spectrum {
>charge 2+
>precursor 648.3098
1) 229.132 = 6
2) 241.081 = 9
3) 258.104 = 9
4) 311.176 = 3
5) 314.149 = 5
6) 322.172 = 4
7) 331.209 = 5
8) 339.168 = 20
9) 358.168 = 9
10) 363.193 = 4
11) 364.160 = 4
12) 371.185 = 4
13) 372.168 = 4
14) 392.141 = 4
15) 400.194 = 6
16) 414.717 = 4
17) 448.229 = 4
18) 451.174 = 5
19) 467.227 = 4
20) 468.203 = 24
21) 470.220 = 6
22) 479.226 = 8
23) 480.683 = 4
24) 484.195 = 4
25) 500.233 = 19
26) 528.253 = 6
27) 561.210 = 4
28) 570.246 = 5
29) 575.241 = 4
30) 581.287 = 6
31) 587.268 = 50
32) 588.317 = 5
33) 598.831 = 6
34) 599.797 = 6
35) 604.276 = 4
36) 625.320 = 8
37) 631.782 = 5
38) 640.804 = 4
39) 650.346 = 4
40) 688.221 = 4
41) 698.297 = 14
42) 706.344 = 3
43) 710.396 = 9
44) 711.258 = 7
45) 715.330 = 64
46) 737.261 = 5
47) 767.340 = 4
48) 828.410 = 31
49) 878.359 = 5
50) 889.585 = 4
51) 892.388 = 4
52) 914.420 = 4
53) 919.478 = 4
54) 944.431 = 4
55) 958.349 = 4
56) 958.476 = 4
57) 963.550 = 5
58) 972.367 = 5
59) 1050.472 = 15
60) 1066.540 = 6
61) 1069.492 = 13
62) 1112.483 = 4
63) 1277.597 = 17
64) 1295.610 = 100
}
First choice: (pyro)-QVQEIQSHMGR (prob. 0.99)
Modifications: cyclisation to pyroglutamate on the N-terminus; Calculated mass: 1294.6088 Da; Mass error: -2.9 ppm; Explained intensity: 59%; Cleavages seen: 6 of 10; From protein: Golgi SNAP receptor complex member 2 (Gosr2, O35166); Residues: 11-21
Fragment ions: 311.176 (a3), 339.168 (b3), 358.168 (y6²⁺), 414.717 (y7²⁺), 451.174 (b4-NH3), 467.227 (b8²⁺), 468.203 (b4), 470.220 (y8-H2O²⁺), 479.226 (y8²⁺), 484.195 (int QSHM), 500.233 (y4), 570.246 (y5-NH3), 581.287 (b5), 587.268 (y5), 698.297 (y6-NH3), 715.330 (y6), 828.410 (y7), 1295.610 (parent)

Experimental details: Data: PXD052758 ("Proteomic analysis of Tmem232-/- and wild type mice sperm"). Organism of origin: Mus musculus. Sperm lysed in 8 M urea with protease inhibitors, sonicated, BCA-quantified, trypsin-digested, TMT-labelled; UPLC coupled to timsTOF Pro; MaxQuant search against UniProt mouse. Experimental condition: material: sperm from caudal epididymis; time: 8 weeks old; multiplexed genotypes: Tmem232 knockout and wild type. Digestion protease: trypsin. Spectra from timsTOF Pro. Multiply charged fragments may be listed at their singly charged m/z, since the data were charge-deconvoluted.